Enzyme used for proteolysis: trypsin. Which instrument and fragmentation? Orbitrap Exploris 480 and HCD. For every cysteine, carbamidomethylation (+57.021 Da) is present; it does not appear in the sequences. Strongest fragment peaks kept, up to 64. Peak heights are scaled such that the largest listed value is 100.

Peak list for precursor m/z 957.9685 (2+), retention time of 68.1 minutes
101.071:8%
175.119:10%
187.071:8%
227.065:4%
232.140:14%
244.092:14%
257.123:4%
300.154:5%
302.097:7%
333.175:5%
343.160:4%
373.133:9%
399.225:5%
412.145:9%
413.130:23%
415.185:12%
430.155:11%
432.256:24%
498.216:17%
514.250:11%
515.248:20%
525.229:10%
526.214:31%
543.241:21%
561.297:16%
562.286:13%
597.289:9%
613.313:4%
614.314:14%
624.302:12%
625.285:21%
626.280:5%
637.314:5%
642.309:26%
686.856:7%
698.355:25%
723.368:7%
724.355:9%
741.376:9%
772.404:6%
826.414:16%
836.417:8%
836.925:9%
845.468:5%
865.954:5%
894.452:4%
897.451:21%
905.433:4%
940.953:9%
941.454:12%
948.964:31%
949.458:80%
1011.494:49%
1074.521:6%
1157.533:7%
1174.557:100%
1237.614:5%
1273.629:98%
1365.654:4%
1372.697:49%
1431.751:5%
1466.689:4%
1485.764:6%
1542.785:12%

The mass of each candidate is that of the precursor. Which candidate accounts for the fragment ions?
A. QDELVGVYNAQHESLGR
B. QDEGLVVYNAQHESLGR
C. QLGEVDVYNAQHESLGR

The answer is B. Compare the matched b and y ions: 17 for A, 22 for B and 13 for C.

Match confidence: 99%
Explained peaks: {"101.071": "a1", "175.119": "y1", "187.071": "internal-EG", "227.065": "b2-17", "232.140": "y2", "244.092": "b2", "300.154": "internal-EGL", "302.097": "internal-DEG", "373.133": "b3", "399.225": "internal-EGLV", "412.145": "b4-18", "413.130": "b4-17", "430.155": "b4", "432.256": "y4", "515.248": "a5", "525.229": "b5-18", "526.214": "b5-17", "543.241": "b5", "561.297": "y5", "614.314": "a6", "624.302": "b6-18", "625.285": "b6-17", "637.314": "y11^2", "642.309": "b6", "686.856": "y12^2", "698.355": "y6", "723.368": "b7-18", "724.355": "b7-17", "741.376": "b7", "826.414": "y7", "836.417": "y15^2", "836.925": "y15^2 M+1", "897.451": "y8", "948.964": "precursor-18^2", "949.458": "precursor-17^2", "1011.494": "y9", "1157.533": "y10-17", "1174.557": "y10", "1273.629": "y11", "1372.697": "y12", "1485.764": "y13", "1542.785": "y14"}